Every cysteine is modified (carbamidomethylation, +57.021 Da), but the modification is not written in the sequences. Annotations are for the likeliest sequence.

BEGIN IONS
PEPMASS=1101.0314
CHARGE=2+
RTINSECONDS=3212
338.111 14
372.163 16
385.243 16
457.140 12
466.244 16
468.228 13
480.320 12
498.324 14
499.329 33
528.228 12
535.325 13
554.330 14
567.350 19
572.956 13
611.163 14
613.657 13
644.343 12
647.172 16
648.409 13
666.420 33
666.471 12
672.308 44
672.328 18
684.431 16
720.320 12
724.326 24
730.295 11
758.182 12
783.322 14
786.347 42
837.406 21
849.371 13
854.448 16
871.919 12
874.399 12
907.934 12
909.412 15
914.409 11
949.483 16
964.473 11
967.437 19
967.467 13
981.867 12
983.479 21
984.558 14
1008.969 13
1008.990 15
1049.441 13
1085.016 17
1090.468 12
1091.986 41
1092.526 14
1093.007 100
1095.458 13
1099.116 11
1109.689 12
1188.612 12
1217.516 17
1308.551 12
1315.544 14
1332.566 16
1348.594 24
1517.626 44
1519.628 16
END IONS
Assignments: 672.31: y5, 786.35: y6, 914.41: y7, 1217.52: y10, 1517.63: y12, 1008.97: y17^2, 385.24: b4, 498.32: b5, 684.43: b7, 984.56: b9, 480.32: b5-H2O, 567.35: b6-H2O, 666.42: b7-H2O, 1092.53: p-NH3^2
Candidates:
  LATVISVWNSDTQNPYHQQ, probability 90%
Modifications: none
Formula: C97H145N27O32
Theoretical neutral mass: 2200.0549 Da
Backbone bonds with an ion: 8 of 18
Protein: Gem-associated protein 4 (GEMIN4, P57678)
Species: Homo sapiens
Neutral mass: 2200.048 Da
Peptide ends: one end was not made by the enzyme
Order not fixed by the main ion series: L1-A2, T3-V4, S6-V7, W8-N9, S10-T12, P15-Q19

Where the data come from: Species: Homo sapiens. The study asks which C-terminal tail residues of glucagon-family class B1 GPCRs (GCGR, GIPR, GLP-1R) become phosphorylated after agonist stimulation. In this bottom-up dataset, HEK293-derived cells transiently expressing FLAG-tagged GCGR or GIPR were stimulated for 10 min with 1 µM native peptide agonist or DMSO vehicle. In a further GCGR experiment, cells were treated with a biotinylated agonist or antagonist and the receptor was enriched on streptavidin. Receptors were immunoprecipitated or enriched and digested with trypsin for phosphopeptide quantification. Experimental condition: strain: FreeStyle 293-F; material: cells; treatment: glucagon (1-29); dose: 1 µM; time: 10 min. Digestion of the proteins employed trypsin.